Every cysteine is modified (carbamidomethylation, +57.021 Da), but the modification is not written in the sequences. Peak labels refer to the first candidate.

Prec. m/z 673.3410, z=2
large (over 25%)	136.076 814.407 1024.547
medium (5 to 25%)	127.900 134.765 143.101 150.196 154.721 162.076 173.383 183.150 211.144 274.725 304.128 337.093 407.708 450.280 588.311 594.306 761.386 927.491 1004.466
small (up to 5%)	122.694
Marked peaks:
m/z 588.311: y5
m/z 814.407: y7 +PE
m/z 407.708: y7++
m/z 927.491: y8 +L
m/z 1024.547: y9 +P
m/z 594.306: y10++ +Y
m/z 304.128: b3-H2O
m/z 183.150: PL-CO internal
m/z 211.144: PL internal
m/z 136.076: Imm-Y
First choice: GTYPLPEAQVDR (0.90)
Mods: none | Formula: C59H92N16O20 | Monoisotopic mass: 1344.6674 Da | Precursor mass error: +0.1 ppm | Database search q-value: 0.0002 | Protein match: ATPase family associated with various cellular activities (AAA) (FEAC_03280, A0A0D8FXS8) | Observed mass: 1344.667 Da | Residues the ladder does not order: G1-T2, P6-E7, A8-R12

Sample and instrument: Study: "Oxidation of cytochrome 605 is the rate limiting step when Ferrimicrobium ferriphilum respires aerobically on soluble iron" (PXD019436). This sample is of Ferrimicrobium acidiphilum DSM 19497 origin. Enzymatic digestion was performed using trypsin. MS instrument: Orbitrap Fusion | fragmentation: HCD.